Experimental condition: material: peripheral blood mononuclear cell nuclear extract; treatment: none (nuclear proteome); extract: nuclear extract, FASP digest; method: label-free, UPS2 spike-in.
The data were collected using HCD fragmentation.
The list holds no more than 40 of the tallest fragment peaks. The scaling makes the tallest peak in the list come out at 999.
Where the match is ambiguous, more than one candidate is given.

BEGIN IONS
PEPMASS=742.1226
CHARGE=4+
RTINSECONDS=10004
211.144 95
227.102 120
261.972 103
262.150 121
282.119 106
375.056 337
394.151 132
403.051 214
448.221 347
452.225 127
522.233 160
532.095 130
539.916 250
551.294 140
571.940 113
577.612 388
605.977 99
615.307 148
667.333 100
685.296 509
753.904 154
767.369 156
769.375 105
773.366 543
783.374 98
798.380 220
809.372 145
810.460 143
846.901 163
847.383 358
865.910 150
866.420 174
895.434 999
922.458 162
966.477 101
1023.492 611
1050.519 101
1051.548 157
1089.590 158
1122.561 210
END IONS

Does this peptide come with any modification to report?
None.

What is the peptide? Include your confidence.
GHSVAVTDVNGDGRHDLLVGAPLYMESR
Chance of being right: 0.99

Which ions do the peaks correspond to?
internal-PL: 211.144
y2: 262.150
b3: 282.119
y7++: 448.221
b5: 452.225
y4: 522.233
b16+++: 539.916
b6: 551.294
b17+++: 577.612
b18+++: 615.307
b20+++: 667.333
y5: 685.296
b8: 767.369
y6: 798.380
b16++: 809.372
b17++: 865.910
y7: 895.434
b18++: 922.458
y8: 966.477
y9: 1023.492
y19++: 1050.519
y10: 1122.561